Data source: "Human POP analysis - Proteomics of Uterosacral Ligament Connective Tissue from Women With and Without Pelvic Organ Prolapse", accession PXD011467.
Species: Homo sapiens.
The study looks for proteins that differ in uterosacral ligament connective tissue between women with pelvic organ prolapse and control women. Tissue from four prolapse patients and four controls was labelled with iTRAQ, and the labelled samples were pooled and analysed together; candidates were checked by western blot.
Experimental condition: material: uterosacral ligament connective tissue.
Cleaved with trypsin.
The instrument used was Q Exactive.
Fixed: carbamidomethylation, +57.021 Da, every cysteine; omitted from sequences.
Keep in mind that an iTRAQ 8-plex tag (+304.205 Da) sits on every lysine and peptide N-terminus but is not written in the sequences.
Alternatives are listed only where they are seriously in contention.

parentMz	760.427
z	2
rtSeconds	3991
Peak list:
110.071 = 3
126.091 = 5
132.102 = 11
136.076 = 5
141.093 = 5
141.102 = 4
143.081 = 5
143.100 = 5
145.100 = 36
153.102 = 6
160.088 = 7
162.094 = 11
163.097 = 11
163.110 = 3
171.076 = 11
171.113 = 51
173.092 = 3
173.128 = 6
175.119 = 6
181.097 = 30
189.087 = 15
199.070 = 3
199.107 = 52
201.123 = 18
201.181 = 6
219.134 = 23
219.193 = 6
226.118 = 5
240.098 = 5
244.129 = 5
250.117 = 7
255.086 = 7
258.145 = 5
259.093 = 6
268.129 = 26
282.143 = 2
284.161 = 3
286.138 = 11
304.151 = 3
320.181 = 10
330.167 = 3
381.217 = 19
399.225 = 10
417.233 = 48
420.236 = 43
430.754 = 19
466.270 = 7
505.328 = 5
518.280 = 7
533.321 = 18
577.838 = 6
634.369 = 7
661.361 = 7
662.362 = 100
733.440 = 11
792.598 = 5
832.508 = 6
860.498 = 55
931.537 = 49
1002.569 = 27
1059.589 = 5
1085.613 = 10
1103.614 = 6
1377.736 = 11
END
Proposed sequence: DLEVVAATPTSL
Est. probability: 99%
PTMs: only the fixed ones | Share of listed intensity explained: 72% | Cleavages seen: 10 of 11 | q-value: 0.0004 | Protein: Fibronectin (FN1, P02751) | Protein positions: 1544-1555 | Protein's organism: Homo sapiens | Specificity: one end was not made by the enzyme | Residues the ladder does not order: none
Fragment annotation: y1 at 132.102, internal AA at 143.081, internal TS-H2O at 171.076, internal VA at 171.113, internal AT at 173.092, internal TP-H2O at 181.097, internal TS at 189.087, internal TP at 199.107, y2-H2O at 201.123, y2 at 219.134, internal AAT-H2O at 226.118, internal AAT at 244.129, internal PTS-H2O at 268.129, internal PTS at 286.138, y3 at 320.181, y4-H2O at 399.225, y4 at 417.233, b1 at 420.236, a2 at 505.328, y5 at 518.280, b2 at 533.321, a3 at 634.369, b3 at 662.362, a5 at 832.508, b5 at 860.498, b6 at 931.537, b7 at 1002.569, b8-H2O at 1085.613, b8 at 1103.614